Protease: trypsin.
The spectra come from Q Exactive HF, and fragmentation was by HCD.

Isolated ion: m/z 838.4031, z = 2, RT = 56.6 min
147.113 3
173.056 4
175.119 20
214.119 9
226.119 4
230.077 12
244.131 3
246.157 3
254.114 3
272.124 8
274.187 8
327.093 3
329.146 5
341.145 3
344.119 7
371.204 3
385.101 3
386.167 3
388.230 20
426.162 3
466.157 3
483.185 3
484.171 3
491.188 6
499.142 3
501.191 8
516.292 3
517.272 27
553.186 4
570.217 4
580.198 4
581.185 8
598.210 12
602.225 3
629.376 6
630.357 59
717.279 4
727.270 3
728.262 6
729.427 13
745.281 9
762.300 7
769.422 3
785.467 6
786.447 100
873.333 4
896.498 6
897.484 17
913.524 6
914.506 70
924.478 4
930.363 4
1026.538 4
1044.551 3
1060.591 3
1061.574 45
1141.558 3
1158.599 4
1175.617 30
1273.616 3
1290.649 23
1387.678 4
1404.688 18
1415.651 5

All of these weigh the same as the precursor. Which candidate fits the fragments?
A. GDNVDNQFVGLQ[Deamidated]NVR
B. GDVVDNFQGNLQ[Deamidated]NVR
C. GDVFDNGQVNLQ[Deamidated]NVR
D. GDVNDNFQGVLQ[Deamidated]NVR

GDVNDNFQGVLQ[Deamidated]NVR, option D.

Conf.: firm, 98%
Annotated peaks:
173.056: b2
175.119: y1
214.119: int(VN)
230.077: int(ND)
244.131: a3
254.114: b3-H2O
272.124: b3
274.187: y2
329.146: int(DVN)
344.119: int(NDN)
371.204: y3-NH3
386.167: b4
388.230: y3
483.185: b5-H2O
484.171: b5-NH3
491.188: int(NDNF)
501.191: b5
517.272: y4
598.210: b6-NH3
630.357: y5
729.427: y6
745.281: b7-NH3
762.300: b7
769.422: y7-NH3
786.447: y7
873.333: b8-NH3
897.484: y8-NH3
914.506: y8
930.363: b9-NH3
1044.551: y9-NH3
1061.574: y9
1158.599: y10-NH3
1175.617: y10
1273.616: y11-NH3
1290.649: y11
1404.688: y12